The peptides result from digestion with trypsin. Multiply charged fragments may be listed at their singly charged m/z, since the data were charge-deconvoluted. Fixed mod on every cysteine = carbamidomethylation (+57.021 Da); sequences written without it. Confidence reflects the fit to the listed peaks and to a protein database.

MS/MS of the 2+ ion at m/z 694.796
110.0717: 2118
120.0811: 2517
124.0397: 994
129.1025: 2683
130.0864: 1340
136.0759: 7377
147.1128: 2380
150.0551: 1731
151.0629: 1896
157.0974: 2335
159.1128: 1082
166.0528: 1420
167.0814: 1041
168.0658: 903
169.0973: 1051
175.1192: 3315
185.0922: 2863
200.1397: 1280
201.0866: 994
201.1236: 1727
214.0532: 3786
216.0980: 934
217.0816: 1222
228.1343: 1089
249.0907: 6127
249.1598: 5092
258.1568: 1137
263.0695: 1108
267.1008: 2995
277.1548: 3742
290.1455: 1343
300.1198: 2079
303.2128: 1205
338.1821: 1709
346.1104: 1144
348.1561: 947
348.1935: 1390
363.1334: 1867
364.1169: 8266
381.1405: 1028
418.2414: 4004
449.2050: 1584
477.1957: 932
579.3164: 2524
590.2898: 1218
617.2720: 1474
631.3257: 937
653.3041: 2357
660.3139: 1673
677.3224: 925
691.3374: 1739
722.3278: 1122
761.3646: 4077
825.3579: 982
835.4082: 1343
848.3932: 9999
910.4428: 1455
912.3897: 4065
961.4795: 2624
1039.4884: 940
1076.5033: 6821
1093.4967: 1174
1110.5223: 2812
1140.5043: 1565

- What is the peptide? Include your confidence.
  TM[Oxidation]DISTCLEM[Oxidation]R
Assignment confidence: 99%

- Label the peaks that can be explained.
  175.1192 y1, 185.0922 b2-CH4SO, 249.0907 b2, 258.1568 y2-CH4SO, 300.1198 b3-CH4SO, 346.1104 b3-H2O, 364.1169 b3, 449.2050 a4, 477.1957 b4, 660.3139 y5-CH4SO, 761.3646 y6-CH4SO, 825.3579 y6, 848.3932 y7-CH4SO, 912.3897 y7, 961.4795 y8-CH4SO, 1076.5033 y9-CH4SO, 1140.5043 y9

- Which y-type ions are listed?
  y1, y6, y7 and y9.

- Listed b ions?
  b2, b3 and b4.

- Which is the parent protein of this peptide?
  Guanine deaminase (LOC126911699, A0A9R0E028, Spodoptera frugiperda), residues 339 to 349.